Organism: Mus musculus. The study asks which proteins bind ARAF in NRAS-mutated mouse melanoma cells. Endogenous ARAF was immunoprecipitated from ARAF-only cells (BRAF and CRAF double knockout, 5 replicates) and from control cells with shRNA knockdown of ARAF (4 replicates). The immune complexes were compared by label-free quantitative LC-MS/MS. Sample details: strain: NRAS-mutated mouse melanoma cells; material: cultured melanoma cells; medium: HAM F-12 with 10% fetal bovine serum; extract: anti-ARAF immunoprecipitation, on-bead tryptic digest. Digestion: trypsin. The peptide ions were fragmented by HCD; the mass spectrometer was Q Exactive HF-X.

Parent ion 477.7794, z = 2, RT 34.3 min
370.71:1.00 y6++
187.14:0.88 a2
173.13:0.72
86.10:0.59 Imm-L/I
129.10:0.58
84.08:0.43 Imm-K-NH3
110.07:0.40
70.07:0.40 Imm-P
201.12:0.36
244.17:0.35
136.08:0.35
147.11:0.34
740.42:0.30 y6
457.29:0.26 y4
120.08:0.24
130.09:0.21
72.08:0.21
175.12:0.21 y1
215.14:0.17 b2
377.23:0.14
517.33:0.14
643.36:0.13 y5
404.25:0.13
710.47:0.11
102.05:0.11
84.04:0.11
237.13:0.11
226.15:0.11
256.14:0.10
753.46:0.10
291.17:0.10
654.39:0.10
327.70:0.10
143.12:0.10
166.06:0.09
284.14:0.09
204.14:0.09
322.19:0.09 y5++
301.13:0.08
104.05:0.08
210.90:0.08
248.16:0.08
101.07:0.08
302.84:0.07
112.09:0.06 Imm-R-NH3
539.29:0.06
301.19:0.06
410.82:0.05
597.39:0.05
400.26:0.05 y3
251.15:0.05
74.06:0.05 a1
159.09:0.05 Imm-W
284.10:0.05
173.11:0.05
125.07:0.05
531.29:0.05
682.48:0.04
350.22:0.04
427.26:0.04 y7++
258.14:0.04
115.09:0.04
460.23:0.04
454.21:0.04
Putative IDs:
- TLPWGPKR 99%
Mods: none
Calculated monoisotopic mass: 953.5447 Da
Precursor mass error: -0.5 ppm
Share of listed intensity explained: 41%
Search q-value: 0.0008
From protein: Vigilin (Hdlbp, Q8VDJ3)
Protein's organism: Mus musculus
Observed mass: 953.544 Da
Order not fixed by the main ion series: P6-K7
Looks chimeric with: TVVHLLSGK [z=2] - y1 147.11, b2 201.12, y2 204.14, y3 291.17, y4 404.25, y5 517.33, y6 654.39, y7 753.46